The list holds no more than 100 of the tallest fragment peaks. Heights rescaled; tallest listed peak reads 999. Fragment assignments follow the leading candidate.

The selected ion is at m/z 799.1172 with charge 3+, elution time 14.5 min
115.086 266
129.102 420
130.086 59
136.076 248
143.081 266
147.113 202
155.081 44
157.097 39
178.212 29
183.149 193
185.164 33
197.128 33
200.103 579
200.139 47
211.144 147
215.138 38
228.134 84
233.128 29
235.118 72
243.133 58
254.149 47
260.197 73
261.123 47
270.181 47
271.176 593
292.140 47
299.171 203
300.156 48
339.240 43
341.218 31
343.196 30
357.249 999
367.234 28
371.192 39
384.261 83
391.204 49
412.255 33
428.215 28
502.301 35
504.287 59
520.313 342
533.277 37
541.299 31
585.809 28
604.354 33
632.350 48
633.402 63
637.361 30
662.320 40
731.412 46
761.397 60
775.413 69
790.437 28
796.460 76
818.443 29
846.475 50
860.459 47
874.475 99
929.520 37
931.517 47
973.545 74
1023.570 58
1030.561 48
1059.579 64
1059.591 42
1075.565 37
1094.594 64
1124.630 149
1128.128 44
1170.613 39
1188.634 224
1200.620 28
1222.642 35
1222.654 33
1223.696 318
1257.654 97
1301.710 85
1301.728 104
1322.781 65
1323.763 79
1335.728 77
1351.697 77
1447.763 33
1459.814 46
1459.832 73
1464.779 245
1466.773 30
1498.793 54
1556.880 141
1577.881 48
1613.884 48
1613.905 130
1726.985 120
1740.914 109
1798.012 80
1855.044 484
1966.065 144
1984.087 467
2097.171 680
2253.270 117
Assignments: 357.249 y3, 2097.171 y19, 271.176 a4, 200.103 b3, 1855.044 y17, 1984.087 y18, 129.102 y1-H2O, 520.313 y4, 1223.696 y10, 115.086 a2, 143.081 b2, 136.076 immonium Y, 299.171 b4, 147.113 y1, 183.149 internal PI-CO, 1124.630 y9, 211.144 internal PI, 1966.065 y18-H2O, 1556.880 y13, 1613.905 y14, 1726.985 y15, 2253.270 y21, 228.134 internal NL, 384.261 a5, 1798.012 y16, 796.460 y6, 1459.832 y12, 260.197 y2, 235.118 internal PH, 1322.781 y11, 1059.579 b21-H2O^2, 633.402 y5, 130.086 y1-NH3, 243.133 internal LE, 300.156 internal LEG, 261.123 internal YP, 292.140 internal GPH, 270.181 internal GVL, 200.139 internal NL-CO, 155.081 internal GP, 339.240 y3-H2O, 157.097 internal GV, 371.192 internal LEGA, 215.138 internal LE-CO, 929.520 b19-H2O^2, 502.301 y4-H2O, 412.255 b5, 541.299 b6, 341.218 internal AGVL, 233.128 internal YP-CO
Shortlist:
  AAGVLEGALGPHVVTNLYLYPIK, probability 99%
Elemental formula: C113H179N27O30 | Theoretical neutral mass: 2394.3311 Da | Mass error: -0.6 ppm | Share of listed intensity explained: 75% | Cleavages seen: 19 of 22 | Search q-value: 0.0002 | Residues the ladder does not order: T15-L17

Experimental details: Conditions of this sample: material: cells. For digestion, trypsin was used. What were the spectra measured on? Orbitrap Fusion Lumos.